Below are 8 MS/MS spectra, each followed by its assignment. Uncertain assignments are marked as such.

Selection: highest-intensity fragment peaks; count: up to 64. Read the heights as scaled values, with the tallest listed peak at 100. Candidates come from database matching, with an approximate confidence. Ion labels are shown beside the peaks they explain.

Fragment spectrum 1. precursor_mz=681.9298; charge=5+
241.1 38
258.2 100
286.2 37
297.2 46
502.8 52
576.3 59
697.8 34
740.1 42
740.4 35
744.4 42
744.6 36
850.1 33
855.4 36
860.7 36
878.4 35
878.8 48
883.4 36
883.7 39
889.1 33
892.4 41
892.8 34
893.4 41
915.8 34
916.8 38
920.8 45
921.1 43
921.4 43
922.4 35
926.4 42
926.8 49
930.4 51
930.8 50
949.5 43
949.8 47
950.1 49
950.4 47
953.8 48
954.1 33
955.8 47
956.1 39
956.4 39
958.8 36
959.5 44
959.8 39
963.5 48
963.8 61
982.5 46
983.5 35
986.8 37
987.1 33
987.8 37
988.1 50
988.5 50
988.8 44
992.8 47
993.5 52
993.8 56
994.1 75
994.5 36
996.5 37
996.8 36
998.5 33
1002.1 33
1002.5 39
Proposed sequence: no confident match

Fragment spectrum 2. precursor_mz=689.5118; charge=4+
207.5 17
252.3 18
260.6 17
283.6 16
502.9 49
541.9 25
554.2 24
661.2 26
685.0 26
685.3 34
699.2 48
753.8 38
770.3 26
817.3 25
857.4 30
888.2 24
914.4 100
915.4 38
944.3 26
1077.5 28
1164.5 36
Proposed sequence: unknown

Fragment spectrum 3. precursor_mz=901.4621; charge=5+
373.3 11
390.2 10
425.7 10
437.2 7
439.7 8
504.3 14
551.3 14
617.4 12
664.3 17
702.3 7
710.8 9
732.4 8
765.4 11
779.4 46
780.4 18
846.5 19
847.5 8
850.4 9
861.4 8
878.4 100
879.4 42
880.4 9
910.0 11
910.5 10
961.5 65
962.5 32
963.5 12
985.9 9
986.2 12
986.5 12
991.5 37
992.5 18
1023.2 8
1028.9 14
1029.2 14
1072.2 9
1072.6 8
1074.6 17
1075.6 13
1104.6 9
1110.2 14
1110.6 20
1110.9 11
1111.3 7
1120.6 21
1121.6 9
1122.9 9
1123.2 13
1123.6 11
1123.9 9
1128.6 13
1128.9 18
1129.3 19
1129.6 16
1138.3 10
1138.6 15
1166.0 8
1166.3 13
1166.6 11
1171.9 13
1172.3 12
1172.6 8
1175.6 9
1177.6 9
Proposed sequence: none found

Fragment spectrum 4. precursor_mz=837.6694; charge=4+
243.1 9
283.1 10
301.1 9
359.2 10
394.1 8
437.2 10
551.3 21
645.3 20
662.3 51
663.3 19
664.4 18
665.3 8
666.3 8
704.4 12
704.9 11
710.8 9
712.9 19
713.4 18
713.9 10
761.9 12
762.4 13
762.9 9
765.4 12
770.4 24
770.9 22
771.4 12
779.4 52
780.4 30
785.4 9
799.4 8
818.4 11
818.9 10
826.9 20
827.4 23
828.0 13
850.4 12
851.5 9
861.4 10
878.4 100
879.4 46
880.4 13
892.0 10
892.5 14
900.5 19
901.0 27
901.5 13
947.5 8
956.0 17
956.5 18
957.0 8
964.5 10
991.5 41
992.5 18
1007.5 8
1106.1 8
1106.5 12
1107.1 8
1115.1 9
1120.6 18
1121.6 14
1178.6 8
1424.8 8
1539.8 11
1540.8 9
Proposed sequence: unknown

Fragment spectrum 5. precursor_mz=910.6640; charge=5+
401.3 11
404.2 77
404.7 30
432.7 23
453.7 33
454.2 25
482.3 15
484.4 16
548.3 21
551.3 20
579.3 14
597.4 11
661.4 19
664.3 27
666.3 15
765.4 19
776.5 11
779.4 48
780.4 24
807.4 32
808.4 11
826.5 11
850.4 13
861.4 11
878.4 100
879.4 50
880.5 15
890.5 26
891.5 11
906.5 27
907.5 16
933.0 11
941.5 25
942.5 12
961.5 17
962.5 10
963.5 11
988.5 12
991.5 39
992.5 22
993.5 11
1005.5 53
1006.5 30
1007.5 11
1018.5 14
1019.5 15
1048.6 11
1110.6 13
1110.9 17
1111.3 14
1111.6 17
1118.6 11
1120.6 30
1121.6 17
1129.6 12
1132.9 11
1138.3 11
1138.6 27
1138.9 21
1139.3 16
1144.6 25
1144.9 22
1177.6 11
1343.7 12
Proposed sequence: not identified

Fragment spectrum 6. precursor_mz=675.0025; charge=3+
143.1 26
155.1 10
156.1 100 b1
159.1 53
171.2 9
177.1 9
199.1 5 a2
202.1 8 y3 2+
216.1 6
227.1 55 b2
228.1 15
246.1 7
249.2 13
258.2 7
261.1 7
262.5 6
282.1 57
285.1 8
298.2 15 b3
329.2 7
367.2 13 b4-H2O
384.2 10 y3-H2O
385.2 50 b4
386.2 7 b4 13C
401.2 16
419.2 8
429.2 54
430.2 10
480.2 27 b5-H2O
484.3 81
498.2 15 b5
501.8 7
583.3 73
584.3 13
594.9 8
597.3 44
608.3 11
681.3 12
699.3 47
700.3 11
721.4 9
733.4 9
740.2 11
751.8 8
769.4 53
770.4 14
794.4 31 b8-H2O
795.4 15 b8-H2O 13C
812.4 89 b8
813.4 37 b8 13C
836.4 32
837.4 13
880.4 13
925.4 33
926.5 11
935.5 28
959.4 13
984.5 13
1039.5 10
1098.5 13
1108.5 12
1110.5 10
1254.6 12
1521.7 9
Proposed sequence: [Acetyl]-LAASLNEARQELS[Phospho]DKVR at M+1
How sure: probable
Close rivals: [Acetyl]-LAASLN[Deamidated]EARQELS[Phospho]DKVR [unlikely]; [Acetyl]-LAASLNEARQ[Deamidated]ELS[Phospho]DKVR [unlikely]
The extra dalton could be deamidation or an isotope peak.

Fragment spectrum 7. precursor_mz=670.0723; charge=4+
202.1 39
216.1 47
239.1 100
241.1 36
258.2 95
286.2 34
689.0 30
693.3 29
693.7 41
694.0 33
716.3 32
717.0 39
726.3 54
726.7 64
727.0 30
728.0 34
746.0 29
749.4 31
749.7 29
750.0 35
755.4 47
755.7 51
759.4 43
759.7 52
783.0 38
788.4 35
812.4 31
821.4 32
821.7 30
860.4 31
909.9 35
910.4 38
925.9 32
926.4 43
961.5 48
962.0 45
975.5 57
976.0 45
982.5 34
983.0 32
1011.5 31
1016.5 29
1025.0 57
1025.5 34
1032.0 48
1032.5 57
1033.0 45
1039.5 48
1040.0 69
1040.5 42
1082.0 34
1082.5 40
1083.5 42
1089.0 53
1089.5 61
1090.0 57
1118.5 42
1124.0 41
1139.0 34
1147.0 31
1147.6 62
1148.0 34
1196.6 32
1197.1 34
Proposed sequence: no reliable match

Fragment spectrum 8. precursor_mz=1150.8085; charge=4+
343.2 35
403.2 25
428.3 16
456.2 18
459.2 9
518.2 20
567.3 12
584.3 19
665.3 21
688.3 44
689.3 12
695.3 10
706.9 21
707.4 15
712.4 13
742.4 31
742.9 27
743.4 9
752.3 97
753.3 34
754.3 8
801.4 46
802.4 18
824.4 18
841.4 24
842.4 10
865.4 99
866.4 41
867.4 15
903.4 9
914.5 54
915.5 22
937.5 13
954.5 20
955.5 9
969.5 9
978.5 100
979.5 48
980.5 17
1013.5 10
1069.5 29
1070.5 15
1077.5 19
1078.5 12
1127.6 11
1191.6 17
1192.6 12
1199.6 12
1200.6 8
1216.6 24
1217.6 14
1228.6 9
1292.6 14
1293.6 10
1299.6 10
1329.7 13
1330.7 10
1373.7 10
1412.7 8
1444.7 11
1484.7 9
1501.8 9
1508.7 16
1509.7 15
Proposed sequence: none found

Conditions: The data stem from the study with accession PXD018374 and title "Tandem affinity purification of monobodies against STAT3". Organism of origin: Homo sapiens. Tandem affinity purification of tagged monobodies against STAT3 from two human leukemia cell lines to test target specificity. Each lane of the SDS-PAGE gel was cut into 4 slices, giving 16 samples. The design is an affinity-enrichment experiment using two monobodies in Jurkat and K562 cells. Acquisition was done on Q Exactive. Expect fragment mass errors of up to 0.5 m/z.